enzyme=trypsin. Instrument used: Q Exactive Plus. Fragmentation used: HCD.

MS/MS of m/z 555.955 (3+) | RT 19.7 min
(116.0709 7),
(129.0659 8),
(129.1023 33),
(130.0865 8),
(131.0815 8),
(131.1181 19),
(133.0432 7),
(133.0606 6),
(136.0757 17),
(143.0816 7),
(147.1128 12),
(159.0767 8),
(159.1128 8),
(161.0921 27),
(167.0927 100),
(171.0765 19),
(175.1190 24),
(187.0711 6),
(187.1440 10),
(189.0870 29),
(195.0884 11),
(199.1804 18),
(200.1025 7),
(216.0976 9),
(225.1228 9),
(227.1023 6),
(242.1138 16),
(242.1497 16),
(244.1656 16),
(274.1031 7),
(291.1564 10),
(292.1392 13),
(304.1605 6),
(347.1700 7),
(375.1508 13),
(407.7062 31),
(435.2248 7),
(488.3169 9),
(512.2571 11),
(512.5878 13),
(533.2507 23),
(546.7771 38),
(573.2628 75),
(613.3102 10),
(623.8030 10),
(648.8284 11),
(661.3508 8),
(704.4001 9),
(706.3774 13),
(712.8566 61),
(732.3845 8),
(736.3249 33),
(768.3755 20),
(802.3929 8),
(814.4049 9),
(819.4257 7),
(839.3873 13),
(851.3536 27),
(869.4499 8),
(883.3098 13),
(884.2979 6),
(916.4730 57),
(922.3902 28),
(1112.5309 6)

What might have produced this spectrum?
IQGAAINEHAKPTC(+57.02)R, 0.99

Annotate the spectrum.
C(cam) immonium = 133.04, y1 = 175.12, internal-GAA = 200.10, b2-NH3 = 225.12, b2 = 242.15, y7++ = 435.22, y4 = 533.25, y10++ = 613.31, y11++ = 648.83, y5 = 661.35, y13++ = 712.86, y6 = 732.38, y14-NH3++ = 768.38, y7 = 869.45, b9-H2O = 916.47, y9 = 1112.53

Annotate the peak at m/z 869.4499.
m/z 869.4499 corresponds to y7, i.e. the last 7 residues (HAKPTCR), charge 1+.

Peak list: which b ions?
b2.

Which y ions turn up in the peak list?
y1, y4, y5, y6, y7, y9, y10, y11 and y13.